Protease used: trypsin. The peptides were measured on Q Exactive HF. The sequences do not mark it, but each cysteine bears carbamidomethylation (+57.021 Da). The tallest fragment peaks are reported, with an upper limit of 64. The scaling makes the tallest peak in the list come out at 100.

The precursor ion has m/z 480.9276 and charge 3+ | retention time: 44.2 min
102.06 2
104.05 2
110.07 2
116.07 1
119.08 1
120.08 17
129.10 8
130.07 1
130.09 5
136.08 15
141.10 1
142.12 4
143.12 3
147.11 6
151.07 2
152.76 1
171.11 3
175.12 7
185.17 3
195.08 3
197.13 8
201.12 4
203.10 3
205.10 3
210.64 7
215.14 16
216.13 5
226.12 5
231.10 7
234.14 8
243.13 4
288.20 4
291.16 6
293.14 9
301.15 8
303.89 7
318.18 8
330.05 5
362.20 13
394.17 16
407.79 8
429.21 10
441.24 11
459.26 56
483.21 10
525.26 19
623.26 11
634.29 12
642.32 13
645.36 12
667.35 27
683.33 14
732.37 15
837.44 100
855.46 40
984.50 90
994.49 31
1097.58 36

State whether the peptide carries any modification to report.
No modification to report.

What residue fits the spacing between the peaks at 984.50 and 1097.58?
Subtraction gives 113.08, which matches the residue mass of leucine or isoleucine (L/I) (113.08).

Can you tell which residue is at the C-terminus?
K, lysine.

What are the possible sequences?
ELTLNQPDVVNAK (0.90)

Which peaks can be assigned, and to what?
984.50 [y9], 1097.58 [y10], 215.14 [a2], 645.36 [y6], 129.10 [y1-H2O], 147.11 [y1], 130.09 [y1-NH3], 216.13 [y4^2], 201.12 [y2-NH3], 243.13 [b2], 102.06 [a1]

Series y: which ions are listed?
y1, y4, y6, y9 and y10.

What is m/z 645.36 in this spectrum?
That peak, m/z 645.36, is y6: the last 6 residues (DVVNAK), charge 1+.

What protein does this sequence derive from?
Amine oxidase domain-containing protein (PPAR00522_LOCUS11308, A0A7S0UXR5, Polytomella parva), residues 480 to 492.